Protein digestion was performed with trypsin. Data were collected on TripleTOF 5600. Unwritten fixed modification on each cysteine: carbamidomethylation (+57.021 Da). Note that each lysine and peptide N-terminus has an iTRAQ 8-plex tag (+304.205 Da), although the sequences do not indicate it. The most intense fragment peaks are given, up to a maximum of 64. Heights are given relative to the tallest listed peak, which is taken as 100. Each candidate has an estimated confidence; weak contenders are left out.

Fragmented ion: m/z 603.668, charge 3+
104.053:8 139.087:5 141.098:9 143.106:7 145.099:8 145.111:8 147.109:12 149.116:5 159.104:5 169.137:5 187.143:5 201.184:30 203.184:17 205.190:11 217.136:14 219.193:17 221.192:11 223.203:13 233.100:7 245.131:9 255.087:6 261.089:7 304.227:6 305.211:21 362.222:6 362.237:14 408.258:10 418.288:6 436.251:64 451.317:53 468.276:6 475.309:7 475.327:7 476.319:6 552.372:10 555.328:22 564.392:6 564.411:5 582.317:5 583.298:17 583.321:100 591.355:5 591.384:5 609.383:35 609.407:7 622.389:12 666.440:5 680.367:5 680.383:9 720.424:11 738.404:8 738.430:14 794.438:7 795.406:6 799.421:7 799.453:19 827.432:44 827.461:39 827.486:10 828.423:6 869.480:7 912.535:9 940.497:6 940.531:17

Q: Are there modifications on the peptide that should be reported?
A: The answer is no.

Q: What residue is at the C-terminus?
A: Lysine (K)

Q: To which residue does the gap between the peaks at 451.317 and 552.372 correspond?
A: Gap of 101.055 observed, consistent with residue mass 101.048 for threonine (T).

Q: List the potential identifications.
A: {"MFPFIMEGTK": "high"}

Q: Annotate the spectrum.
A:
m/z 583.321: b2
m/z 436.251: b1
m/z 451.317: y1
m/z 827.432: b4
m/z 609.383: y3
m/z 555.328: a2
m/z 305.211: tag ion
m/z 940.531: b5
m/z 738.430: y4
m/z 217.136: int IM-CO
m/z 720.424: y4-H2O
m/z 552.372: y2
m/z 408.258: a1
m/z 245.131: int IM
m/z 912.535: a5
m/z 104.053: immonium M
m/z 261.089: int ME
m/z 869.480: y5
m/z 680.367: b3
m/z 591.384: y3-H2O

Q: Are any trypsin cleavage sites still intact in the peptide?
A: No.

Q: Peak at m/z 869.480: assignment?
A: The peak at m/z 869.480 is assigned to y5, which represents the last 5 residues (MEGTK), charge 1+.

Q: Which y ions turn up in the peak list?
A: y1, y2, y3, y4 and y5.

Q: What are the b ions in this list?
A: b1, b2, b3, b4 and b5.